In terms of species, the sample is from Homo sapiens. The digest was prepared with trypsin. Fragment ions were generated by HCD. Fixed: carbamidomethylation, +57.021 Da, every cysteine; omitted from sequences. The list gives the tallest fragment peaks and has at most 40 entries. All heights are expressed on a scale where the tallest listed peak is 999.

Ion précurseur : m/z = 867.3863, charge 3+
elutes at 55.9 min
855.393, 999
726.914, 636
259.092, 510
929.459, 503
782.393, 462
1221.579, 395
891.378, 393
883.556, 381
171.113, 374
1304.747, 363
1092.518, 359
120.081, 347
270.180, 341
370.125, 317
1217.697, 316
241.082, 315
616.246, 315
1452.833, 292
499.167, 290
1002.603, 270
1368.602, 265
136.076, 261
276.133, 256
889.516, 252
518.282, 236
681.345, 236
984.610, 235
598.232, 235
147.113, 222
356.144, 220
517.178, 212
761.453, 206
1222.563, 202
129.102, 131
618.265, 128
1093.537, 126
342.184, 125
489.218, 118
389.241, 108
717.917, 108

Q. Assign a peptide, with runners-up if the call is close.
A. EEEEVFQPMLM[Oxidation]EYFTYEELK
Confidence: 95%

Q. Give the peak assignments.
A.
855.39	y13++
259.09	b2
929.46	y7
782.39	y6
891.38	b7
1092.52	y8
120.08	imm(F)
370.13	b3-H2O
241.08	b2-H2O
616.25	b5
499.17	b4-H2O
1368.60	y10
136.08	imm(Y)
276.13	internal-FQ
518.28	y4
681.35	y5
598.23	b5-H2O
147.11	y1
517.18	b4
129.10	y1-H2O
618.27	internal-PMLM[Oxidation]E
342.18	internal-PML
489.22	internal-PMLM[Oxidation]
389.24	y3

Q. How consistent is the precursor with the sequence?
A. The theoretical value, m/z 867.3868, yields a relative error of -0.6 ppm.